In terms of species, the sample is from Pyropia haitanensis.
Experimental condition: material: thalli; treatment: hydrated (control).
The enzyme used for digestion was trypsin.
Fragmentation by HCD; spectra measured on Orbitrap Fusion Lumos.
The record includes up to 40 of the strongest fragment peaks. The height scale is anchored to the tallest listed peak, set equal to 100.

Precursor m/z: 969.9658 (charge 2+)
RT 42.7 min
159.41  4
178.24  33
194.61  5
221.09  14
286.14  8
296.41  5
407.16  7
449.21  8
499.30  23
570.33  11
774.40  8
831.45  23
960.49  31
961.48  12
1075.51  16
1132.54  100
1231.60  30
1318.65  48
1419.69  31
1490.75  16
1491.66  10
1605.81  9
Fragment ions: 221.09 (b2) | 286.14 (internal-GLD) | 449.21 (b4) | 499.30 (y4) | 570.33 (y5) | 831.45 (y8) | 960.49 (y9) | 1075.51 (y10) | 1132.54 (y11) | 1231.60 (y12) | 1318.65 (y13) | 1419.69 (y14) | 1490.75 (y15)
Leading candidate: YGLDATSVGDEGGFAPNIR
Confidence: 0.99
Elemental formula: C84H127N23O30
Precursor error: +2.6 ppm
Share of listed intensity explained: 79%
Measured neutral mass: 1937.917 Da